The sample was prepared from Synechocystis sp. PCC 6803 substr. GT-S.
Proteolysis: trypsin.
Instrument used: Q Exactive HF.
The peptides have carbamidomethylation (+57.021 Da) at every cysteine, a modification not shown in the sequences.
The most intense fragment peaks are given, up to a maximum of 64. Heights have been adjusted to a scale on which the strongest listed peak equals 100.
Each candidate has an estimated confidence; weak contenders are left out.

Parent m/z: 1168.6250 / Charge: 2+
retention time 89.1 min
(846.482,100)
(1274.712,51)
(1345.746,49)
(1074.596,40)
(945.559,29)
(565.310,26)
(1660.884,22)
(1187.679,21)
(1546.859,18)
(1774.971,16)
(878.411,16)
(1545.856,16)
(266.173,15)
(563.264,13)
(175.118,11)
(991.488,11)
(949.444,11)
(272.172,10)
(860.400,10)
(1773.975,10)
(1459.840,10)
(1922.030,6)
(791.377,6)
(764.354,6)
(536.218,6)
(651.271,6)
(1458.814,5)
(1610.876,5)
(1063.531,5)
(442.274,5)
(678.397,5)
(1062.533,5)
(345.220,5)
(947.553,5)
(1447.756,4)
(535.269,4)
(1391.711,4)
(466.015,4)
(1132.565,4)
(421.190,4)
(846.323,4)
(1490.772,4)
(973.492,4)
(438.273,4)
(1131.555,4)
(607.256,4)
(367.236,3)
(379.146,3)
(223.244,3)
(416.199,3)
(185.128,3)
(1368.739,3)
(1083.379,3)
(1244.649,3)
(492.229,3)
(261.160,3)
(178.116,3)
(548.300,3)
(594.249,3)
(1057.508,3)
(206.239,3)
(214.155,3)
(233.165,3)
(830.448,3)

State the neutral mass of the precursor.
Result 2335.235 Da; calc: (m/z − 1.00728) × 2.

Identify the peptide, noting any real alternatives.
1. LAACFLDSLASLEVPAIGYGIR	near certain

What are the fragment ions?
[(175.118, "y1"), (345.220, "y3"), (565.310, "y5"), (678.397, "y6"), (846.482, "y8"), (945.559, "y9"), (1074.596, "y10"), (1187.679, "y11"), (1274.712, "y12"), (1345.746, "y13"), (1458.814, "y14"), (1545.856, "y15"), (1660.884, "y16"), (1773.975, "y17"), (185.128, "b2"), (416.199, "b4"), (563.264, "b5"), (791.377, "b7"), (878.411, "b8"), (991.488, "b9"), (1062.533, "b10"), (1391.711, "b13"), (1490.772, "b14"), (860.400, "b8-H2O"), (973.492, "b9-H2O"), (1131.555, "b11-H2O"), (1244.649, "b12-H2O"), (535.269, "a5"), (233.165, "int. FL-CO"), (261.160, "int. FL"), (379.146, "int. ACF"), (421.190, "int. CFL"), (492.229, "int. ACFL"), (536.218, "int. CFLD"), (1063.531, "b10 M+1"), (1132.565, "b11-H2O M+1"), (1546.859, "y15 M+1"), (1774.971, "y17 M+1")]

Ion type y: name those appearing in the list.
y1, y3, y5, y6, y8, y9, y10, y11, y12, y13, y14, y15, y16 and y17.

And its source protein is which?
Alpha-1,4 glucan phosphorylase (glgP, P73546), residues 153 to 174.